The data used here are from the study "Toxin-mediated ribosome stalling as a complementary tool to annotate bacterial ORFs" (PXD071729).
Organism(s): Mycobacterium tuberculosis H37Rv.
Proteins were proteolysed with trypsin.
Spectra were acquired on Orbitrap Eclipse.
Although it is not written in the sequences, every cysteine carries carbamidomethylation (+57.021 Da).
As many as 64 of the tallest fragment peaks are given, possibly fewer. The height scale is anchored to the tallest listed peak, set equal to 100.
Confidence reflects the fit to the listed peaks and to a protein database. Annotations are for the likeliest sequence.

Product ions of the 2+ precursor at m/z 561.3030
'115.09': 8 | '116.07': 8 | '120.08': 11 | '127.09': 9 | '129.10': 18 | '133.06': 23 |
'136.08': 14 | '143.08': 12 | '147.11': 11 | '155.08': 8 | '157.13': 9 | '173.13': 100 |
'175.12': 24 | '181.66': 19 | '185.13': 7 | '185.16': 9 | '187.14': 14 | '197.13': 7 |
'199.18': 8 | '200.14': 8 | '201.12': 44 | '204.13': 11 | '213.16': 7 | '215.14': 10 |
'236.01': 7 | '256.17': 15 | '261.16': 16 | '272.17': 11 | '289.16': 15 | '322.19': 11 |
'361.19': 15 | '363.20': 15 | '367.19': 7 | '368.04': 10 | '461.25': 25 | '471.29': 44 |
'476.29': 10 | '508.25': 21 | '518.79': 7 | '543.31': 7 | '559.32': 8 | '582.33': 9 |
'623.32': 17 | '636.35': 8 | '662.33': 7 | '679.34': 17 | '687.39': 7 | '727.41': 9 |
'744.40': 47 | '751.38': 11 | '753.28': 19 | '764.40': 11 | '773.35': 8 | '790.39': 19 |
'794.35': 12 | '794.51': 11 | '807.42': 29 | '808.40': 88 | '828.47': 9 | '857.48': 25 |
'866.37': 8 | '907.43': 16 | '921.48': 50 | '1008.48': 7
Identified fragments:
175.12  y1
363.20  y3
476.29  y4
623.32  y5
751.38  y6
808.40  y7
921.48  y8
461.25  y8++
201.12  b2
559.32  y5-CH4SO
367.19  y6-H2O++
744.40  y7-CH4SO
790.39  y7-H2O
857.48  y8-CH4SO
173.13  a2
Likeliest peptide: SLLGQM(ox)LTSR
How sure: 99%
Molecular formula: C46H84N14O16S | Explained intensity: 45% | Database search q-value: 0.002